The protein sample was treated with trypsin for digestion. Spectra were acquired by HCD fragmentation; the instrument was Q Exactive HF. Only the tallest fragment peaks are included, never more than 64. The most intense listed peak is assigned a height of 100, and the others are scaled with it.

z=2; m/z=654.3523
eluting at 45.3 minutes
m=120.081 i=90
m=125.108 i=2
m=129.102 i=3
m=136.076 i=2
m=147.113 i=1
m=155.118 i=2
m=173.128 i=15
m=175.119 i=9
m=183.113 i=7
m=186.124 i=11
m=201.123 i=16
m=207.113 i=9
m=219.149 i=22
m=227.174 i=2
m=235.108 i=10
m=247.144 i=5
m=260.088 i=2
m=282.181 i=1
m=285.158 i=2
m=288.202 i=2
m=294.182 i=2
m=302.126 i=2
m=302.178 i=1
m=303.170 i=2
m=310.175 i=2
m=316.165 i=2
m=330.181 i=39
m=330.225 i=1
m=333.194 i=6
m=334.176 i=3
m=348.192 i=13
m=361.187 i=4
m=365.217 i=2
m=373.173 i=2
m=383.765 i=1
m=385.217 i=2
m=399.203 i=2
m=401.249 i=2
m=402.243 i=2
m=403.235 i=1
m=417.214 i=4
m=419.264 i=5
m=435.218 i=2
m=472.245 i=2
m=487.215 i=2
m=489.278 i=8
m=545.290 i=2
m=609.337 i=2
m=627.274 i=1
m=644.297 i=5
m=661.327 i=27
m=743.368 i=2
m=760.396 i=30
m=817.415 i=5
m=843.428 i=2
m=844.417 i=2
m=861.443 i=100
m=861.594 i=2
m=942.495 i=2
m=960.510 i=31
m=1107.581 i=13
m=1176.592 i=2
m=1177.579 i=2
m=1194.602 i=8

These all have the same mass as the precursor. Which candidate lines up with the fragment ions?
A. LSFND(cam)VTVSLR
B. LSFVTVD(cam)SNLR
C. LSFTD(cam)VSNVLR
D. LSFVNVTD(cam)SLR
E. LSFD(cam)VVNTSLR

B.

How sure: very likely
Identified fragments:
175.119,y1
288.202,y2
402.243,y3
489.278,y4
661.327,y5
760.396,y6
861.443,y7
960.510,y8
1107.581,y9
1194.602,y10
201.123,b2
348.192,b3
385.217,y3-NH3
644.297,y5-NH3
743.368,y6-NH3
843.428,y7-H2O
844.417,y7-NH3
942.495,y8-H2O
545.290,y9-H2O^2
1176.592,y10-H2O
1177.579,y10-NH3
183.113,b2-H2O
330.181,b3-H2O
173.128,a2
207.113,int SF-CO
219.149,int FV-CO
235.108,int SF
247.144,int FV
260.088,int D(cam)S
316.165,int SFV-H2O
334.176,int SFV
373.173,int TVD(cam)
487.215,int D(cam)SNL
120.081,imm(F)